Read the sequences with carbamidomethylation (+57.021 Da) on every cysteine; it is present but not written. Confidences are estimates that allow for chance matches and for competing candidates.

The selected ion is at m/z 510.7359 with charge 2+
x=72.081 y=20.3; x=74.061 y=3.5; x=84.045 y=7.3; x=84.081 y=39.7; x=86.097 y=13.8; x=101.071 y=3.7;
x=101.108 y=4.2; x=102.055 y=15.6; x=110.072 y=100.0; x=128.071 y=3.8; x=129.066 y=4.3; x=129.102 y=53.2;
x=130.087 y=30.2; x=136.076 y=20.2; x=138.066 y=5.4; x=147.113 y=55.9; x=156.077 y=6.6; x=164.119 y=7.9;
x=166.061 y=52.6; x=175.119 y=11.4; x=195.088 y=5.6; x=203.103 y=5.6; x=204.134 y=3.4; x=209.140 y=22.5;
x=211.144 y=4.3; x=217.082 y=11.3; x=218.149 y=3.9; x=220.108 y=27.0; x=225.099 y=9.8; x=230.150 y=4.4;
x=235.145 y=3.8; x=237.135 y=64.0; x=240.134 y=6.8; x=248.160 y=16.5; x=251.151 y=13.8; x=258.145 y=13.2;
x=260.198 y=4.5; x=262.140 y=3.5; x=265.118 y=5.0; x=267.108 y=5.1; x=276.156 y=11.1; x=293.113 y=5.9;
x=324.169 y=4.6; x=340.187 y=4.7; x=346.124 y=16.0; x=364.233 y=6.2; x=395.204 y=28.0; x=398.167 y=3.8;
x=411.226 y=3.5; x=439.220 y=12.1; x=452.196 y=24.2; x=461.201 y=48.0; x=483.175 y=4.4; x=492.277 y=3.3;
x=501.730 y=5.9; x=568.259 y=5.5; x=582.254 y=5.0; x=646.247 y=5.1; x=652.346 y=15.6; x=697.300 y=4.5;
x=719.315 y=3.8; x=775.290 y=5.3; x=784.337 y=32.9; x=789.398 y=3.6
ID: VHSEEYEK (confidence 0.99)
Elemental formula: C44H65N11O17
Mass error: +1.2 ppm
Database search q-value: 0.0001
Protein match: Mitotic chromosome and X-chromosome-associated protein mix-1 (mix-1, Q09591)
Position in protein: 762-769
Species: Caenorhabditis elegans
Precursor neutral mass: 1019.457 Da
Residues the ladder does not order: none
Matched peaks: V immonium (72.081); E-H2O immonium (84.045); K-NH3 immonium (84.081); K immonium (101.108); E immonium (102.055); H immonium (110.072); y1-H2O+ (129.102); y1-NH3+ (130.087); Y immonium (136.076); y1+ (147.113); a2+ (209.140); internal SE (217.082); internal HS (225.099); b2+ (237.135); y2-H2O+ (258.145); internal EY-CO (265.118); y2+ (276.156); internal EY (293.113); b3+ (324.169); internal SEE (346.124); y3+ (439.220); y7-H2O++ (452.196); y7++ (461.201); parent-H2O++ (501.730); y4+ (568.259); b5+ (582.254); y5+ (697.300); y6+ (784.337)

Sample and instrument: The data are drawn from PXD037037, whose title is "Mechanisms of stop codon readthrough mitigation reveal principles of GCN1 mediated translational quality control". Species listed for the study: Caenorhabditis elegans and Homo sapiens. Enzyme: trypsin. Instrument and fragmentation method: Q Exactive HF, HCD.